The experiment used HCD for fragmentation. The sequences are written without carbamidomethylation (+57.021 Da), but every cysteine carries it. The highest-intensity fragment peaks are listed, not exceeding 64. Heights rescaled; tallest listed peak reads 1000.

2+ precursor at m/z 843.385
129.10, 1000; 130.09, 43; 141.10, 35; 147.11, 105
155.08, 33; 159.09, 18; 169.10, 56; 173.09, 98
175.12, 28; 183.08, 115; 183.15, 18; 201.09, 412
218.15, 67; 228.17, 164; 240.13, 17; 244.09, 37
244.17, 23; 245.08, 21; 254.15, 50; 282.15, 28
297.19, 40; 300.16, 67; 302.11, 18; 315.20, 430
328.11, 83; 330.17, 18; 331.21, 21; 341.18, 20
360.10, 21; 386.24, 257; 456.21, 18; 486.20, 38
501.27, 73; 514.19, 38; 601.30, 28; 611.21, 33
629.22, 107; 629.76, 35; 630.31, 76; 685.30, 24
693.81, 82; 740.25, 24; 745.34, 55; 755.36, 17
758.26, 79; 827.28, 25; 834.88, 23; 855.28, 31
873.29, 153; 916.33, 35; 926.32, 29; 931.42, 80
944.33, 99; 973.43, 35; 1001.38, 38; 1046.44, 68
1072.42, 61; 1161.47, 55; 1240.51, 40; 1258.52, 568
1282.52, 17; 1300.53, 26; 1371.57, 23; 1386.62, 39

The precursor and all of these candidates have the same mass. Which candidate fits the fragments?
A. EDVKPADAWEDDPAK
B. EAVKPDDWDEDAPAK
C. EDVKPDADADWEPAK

B, which is EAVKPDDWDEDAPAK.

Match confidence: 0.99
Fragment matches: 129.10 y_1-H2O+, 130.09 y_1-NH3+, 141.10 int. AP-CO, 147.11 y_1+, 159.09 immonium W, 169.10 int. AP, 173.09 a_2+, 183.08 b_2-H2O+, 201.09 b_2+, 218.15 y_2+, 228.17 int. VK, 240.13 int. APA, 245.08 int. DE, 282.15 b_3-H2O+, 297.19 y_3-H2O+, 300.16 b_3+, 302.11 int. DW, 315.20 y_3+, 328.11 int. PDD, 341.18 int. KPD, 360.10 int. DED, 386.24 y_4+, 456.21 int. KPDD, 501.27 y_5+, 514.19 int. PDDW, 629.22 int. PDDWD, 629.76 y_11++, 630.31 y_6+, 685.30 y_12-NH3++, 693.81 y_12++, 745.34 y_7+, 755.36 b_7+, 758.26 int. PDDWDE, 931.42 y_8+, 1046.44 y_9+, 1161.47 y_10+, 1240.51 y_11-H2O+, 1258.52 y_11+, 1282.52 b_11-H2O+, 1300.53 b_11+, 1371.57 b_12+, 1386.62 y_12+